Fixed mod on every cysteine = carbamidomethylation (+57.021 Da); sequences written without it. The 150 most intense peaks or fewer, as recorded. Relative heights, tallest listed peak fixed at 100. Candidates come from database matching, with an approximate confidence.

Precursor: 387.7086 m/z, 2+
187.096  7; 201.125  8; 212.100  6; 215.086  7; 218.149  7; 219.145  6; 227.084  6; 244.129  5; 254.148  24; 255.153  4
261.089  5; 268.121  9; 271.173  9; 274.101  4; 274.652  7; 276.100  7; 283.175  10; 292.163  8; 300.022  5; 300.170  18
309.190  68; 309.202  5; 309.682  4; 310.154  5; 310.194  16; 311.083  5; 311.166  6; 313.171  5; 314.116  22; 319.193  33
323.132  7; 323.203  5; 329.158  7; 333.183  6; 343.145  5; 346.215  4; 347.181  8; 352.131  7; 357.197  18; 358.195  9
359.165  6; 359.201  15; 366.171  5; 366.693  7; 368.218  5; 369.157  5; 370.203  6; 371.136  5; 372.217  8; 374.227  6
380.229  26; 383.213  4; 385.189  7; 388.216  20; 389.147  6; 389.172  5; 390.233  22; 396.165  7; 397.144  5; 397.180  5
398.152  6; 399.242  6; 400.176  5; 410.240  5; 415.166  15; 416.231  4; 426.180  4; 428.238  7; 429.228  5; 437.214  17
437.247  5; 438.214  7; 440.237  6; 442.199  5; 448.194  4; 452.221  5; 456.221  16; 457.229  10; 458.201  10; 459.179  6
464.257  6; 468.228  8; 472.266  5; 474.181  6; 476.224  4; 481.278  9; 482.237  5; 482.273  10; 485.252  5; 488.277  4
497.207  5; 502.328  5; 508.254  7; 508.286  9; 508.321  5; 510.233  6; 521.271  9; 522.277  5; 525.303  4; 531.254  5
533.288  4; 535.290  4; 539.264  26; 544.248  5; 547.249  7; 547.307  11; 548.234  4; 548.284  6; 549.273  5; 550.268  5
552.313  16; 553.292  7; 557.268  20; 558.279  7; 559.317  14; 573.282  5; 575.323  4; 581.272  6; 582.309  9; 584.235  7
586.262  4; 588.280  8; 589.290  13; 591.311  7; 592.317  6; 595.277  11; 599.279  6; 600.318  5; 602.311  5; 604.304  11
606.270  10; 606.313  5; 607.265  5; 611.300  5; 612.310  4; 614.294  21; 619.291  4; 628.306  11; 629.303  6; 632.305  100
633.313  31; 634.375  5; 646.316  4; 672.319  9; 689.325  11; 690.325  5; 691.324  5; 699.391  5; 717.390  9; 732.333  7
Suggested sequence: GIT[Dehydrated]MATAK (probable, 90%)
Mods: dehydration on T3 | Molecular formula: C33H59N9O10S | Calculated monoisotopic mass: 773.4106 Da | Precursor mass error: -10.2 ppm | Intensity explained: 19% | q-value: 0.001 | Measured neutral mass: 773.403 Da | Order taken from the database: none
Peaks accounted for: y2 (218.149); y3 (319.193); y4 (390.233); y5 (521.271); y6 (604.304); y7 (717.390); y7^2 (359.201); b3 (254.148); b4 (385.189); b5 (456.221); b6 (557.268); b7 (628.306); y2-NH3 (201.125); y4-H2O (372.217); y7-H2O (699.391); b6-H2O (539.264); internal-ATA (244.129); b3 isotope (255.153); b5 isotope (457.229); y5 isotope (522.277)

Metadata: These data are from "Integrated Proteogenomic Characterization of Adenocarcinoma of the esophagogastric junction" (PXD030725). The sample was taken from Homo sapiens. The sample was digested using trypsin. The instrument used was autoflex.